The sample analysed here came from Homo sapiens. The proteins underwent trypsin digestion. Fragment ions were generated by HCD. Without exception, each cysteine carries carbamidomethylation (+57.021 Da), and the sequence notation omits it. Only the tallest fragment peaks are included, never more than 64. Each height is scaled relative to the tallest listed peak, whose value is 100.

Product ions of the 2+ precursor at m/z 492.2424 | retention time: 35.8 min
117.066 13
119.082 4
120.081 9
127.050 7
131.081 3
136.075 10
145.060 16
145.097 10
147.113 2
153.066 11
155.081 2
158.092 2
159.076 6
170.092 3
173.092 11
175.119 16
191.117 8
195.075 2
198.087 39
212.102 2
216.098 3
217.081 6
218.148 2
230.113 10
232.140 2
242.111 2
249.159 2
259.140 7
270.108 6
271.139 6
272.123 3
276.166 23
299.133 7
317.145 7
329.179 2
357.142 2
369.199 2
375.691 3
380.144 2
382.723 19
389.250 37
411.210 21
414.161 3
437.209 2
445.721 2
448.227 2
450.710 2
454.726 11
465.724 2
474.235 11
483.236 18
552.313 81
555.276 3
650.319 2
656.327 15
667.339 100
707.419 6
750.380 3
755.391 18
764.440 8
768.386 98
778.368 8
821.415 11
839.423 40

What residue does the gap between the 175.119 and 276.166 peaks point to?
The spacing comes out at 101.047. That corresponds to threonine (T), residue mass 101.048.

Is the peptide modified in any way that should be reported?
Yes, report deamidation on N5.

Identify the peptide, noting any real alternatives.
  GSATN[+0.9840]YITR (near certain)

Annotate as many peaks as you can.
a2 117.066
b2-H2O 127.050
internal SA-CO 131.081
imm(Y) 136.075
b2 145.060
internal AT-CO 145.097
internal AT-H2O 155.081
y1-NH3 158.092
internal SA 159.076
internal AT 173.092
y1 175.119
b3-H2O 198.087
b3 216.098
internal TN[+0.9840] 217.081
y2-NH3 259.140
y2 276.166
b4-H2O 299.133
b4 317.145
y6-H2O 2+ 375.691
internal TN[+0.9840]Y 380.144
y3 389.250
y7-H2O 2+ 411.210
b5-H2O 414.161
y8-H2O 2+ 454.726
prec-H2O 2+ 483.236
y4 552.313
y5-NH3 650.319
y5 667.339
y6-H2O 750.380
y6 768.386
y7-H2O 821.415
y7 839.423

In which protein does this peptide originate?
Pescadillo homolog (PES1, O00541), residues 12 to 20.